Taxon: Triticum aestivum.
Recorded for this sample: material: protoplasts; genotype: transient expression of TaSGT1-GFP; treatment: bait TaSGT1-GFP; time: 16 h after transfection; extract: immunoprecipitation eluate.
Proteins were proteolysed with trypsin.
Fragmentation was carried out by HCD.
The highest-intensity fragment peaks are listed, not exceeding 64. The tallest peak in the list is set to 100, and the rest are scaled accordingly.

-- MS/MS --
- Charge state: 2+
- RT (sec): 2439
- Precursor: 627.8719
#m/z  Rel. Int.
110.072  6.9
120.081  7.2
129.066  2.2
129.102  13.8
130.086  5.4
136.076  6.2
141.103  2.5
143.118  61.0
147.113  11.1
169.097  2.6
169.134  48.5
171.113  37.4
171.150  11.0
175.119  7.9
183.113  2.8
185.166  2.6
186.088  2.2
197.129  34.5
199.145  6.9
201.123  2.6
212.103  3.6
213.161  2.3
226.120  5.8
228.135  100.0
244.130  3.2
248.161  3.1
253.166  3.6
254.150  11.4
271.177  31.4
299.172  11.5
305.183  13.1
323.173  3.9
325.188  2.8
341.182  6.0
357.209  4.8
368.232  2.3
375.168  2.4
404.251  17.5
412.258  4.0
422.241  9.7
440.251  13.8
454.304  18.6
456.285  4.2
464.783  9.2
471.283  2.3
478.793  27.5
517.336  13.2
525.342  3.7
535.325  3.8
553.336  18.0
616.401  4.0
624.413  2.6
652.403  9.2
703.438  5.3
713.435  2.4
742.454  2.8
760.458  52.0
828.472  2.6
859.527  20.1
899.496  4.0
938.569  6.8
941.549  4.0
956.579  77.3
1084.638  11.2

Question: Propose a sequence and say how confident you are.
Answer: GIGAPVGSVIVGTK
Est. probability: 99%
Next best: n/a

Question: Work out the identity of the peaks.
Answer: y1 = 147.11; y2 = 248.16; y3 = 305.18; y4 = 404.25; y5 = 517.34; y6 = 616.40; y7 = 703.44; y8 = 760.46; y9 = 859.53; y10 = 956.58; y10++ = 478.79; y12 = 1084.64; b2 = 171.11; b3 = 228.14; b4 = 299.17; y1-H2O = 129.10; y1-NH3 = 130.09; y8-H2O = 742.45; y10-H2O = 938.57; a2 = 143.12; a4 = 271.18; int. GA = 129.07; int. AP-CO = 141.10; int. AP = 169.10; int. PV-CO = 169.13; int. VI-CO = 185.17; int. PV = 197.13; int. VI = 213.16; int. GAP = 226.12; int. VGS = 244.13; int. PVG = 254.15; int. GAPV = 325.19; int. PVGS = 341.18; int. PVGSV = 440.25; int. PVGSVI = 553.34

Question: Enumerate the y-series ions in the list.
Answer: y1, y2, y3, y4, y5, y6, y7, y8, y9, y10 and y12.

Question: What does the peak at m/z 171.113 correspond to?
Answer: Peak at m/z 171.113, assigned b2: the first 2 residues (GI), charge 1+.

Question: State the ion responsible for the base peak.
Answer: The ion observed at m/z 228.135 is b3. It represents the first 3 residues (GIG), charge 1+.